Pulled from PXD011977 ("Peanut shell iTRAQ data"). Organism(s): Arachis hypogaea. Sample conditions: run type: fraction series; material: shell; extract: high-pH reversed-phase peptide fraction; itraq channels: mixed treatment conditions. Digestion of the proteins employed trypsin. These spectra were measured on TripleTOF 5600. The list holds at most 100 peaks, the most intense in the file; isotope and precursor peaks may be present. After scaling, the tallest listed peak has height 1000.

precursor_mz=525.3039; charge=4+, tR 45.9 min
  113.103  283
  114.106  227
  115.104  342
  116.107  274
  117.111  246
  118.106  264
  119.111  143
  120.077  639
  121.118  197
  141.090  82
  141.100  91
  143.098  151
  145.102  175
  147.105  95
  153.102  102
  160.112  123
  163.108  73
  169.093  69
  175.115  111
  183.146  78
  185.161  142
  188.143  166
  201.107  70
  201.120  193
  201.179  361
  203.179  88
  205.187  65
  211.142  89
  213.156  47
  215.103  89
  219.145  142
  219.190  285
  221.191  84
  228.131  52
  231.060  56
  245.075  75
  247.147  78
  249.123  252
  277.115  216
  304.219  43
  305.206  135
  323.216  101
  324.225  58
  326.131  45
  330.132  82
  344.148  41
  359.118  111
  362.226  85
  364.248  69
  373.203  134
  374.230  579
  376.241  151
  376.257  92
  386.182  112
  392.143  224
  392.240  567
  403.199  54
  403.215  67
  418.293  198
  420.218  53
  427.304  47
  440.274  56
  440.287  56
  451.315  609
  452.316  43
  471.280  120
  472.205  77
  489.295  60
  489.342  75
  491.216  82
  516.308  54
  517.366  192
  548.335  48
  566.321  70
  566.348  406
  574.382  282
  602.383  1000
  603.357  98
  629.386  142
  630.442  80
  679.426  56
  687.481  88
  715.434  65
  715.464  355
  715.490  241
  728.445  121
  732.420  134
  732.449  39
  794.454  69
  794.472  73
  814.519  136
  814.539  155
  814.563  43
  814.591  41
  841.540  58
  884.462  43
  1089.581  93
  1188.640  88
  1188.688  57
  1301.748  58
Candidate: [iTRAQ8plex]-SPIIVFEDVDLDK[iTRAQ8plex]
Confidence: high, 99%
Runners-up: none found
Formula: C82[13C]14H156N20[15N]2O29 | Calculated monoisotopic mass: 2097.1819 Da | Precursor mass error: +2.2 ppm | Backbone bonds with an ion: 9 of 12 | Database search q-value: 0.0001
Matched peaks: 113.103 tag reporter; 114.106 tag reporter; 115.104 tag reporter; 116.107 tag reporter; 117.111 tag reporter; 118.106 tag reporter; 119.111 tag reporter; 121.118 tag reporter; 324.225 internal-PII; 364.248 a1; 392.143 internal-FED; 392.240 b1; 451.315 y1; 452.316 y1 M+1; 471.280 b2-H2O; 489.295 b2; 548.335 y2-H2O; 566.348 y2; 574.382 a3; 602.383 b3; 679.426 y3; 715.464 b4; 794.454 y4; 814.539 b5